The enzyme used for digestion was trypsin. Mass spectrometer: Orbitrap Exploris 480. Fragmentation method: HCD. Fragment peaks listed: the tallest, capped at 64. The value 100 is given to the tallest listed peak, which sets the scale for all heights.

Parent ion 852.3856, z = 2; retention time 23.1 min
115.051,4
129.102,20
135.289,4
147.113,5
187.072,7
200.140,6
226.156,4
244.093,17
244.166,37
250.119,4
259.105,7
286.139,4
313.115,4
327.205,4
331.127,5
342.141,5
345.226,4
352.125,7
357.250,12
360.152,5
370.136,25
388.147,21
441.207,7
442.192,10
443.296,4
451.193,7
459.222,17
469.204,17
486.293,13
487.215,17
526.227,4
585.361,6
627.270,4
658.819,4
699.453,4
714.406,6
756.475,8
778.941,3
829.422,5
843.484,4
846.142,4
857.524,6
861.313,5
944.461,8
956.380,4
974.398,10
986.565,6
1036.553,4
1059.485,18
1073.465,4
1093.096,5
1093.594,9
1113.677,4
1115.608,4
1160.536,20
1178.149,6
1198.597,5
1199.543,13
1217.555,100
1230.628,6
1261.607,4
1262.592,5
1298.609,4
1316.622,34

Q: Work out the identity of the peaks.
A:
147.113: y1 +K
244.166: y2 +P
357.250: y3 +L
486.293: y4 +E
585.361: y5 +V
714.406: y6 +E
944.461: y8 +DD
1059.485: y9 +D
1160.536: y10 +T
1217.555: y11 +G
1316.622: y12 +V
658.819: y12^2+
259.105: b4
388.147: b5 +E
487.215: b6 +V
129.102: y1-H2O
226.156: y2-H2O
1199.543: y11-H2O
1298.609: y12-H2O
370.136: b5-H2O
469.204: b6-H2O
526.227: b7-H2O
627.270: b8-H2O
360.152: a5
459.222: a6
115.051: int GG
187.072: int GE
244.093: int GGE
286.139: int GEV
331.127: int SGGE

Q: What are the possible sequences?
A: {"GSGGEVGTDDDEVELPK": "99%"}